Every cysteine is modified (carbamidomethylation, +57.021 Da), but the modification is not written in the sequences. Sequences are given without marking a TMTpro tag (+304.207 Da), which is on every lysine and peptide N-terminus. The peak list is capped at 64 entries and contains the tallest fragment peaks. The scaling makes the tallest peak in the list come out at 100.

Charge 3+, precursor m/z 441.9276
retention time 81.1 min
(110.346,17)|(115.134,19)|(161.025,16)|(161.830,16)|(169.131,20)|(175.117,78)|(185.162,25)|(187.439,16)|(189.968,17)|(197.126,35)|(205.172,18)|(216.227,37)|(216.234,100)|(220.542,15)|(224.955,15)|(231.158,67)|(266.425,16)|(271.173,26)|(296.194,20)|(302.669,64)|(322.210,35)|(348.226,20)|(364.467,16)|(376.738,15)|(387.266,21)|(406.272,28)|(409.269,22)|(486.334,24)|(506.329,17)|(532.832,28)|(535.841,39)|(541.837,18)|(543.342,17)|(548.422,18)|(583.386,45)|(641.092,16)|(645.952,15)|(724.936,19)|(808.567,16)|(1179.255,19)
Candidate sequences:
  RLS(+79.97)PVVIR [99%]
PTMs: phosphorylation on S3
Molecular formula: C50[13C]7H104N15[15N]2O16P
Calculated monoisotopic mass: 1322.7760 Da
Error: -11.3 ppm
Bonds covered: 5 of 7
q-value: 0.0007
Protein: CMT1A duplicated region transcript 15 protein (CDRT15, Q96T59)
Observed mass: 1322.761 Da
Ions assigned:
(110.346,17) (unknown)|(115.134,19) (unknown)|(161.025,16) (unknown)|(161.830,16) (unknown)|(169.131,20) (unknown)|(175.117,78) (y1)|(185.162,25) (unknown)|(187.439,16) (unknown)|(189.968,17) (unknown)|(197.126,35) (unknown)|(205.172,18) (unknown)|(216.227,37) (unknown)|(216.234,100) (unknown)|(220.542,15) (unknown)|(224.955,15) (unknown)|(231.158,67) (b1 2+)|(266.425,16) (unknown)|(271.173,26) (y2-NH3)|(296.194,20) (PVV internal)|(302.669,64) (unknown)|(322.210,35) (b3-H3PO4 2+)|(348.226,20) (unknown)|(364.467,16) (unknown)|(376.738,15) (unknown)|(387.266,21) (y3)|(406.272,28) (unknown)|(409.269,22) (prec-H3PO4 3+)|(486.334,24) (y4)|(506.329,17) (unknown)|(532.832,28) (unknown)|(535.841,39) (unknown)|(541.837,18) (unknown)|(543.342,17) (unknown)|(548.422,18) (unknown)|(583.386,45) (y5)|(641.092,16) (unknown)|(645.952,15) (unknown)|(724.936,19) (unknown)|(808.567,16) (unknown)|(1179.255,19) (unknown)

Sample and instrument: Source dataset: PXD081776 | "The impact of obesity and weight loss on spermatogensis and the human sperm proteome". Organism: Homo sapiens. Sonication, trypsin digestion (S-trap), TMTpro labelling with global internal standard, Fe(III)-NTA phosphopeptide enrichment, high-pH fractionation, nanoLC (180 min gradient) on Q Exactive HF-X. Proteins were cut into peptides with trypsin. The peptide ions were fragmented by HCD.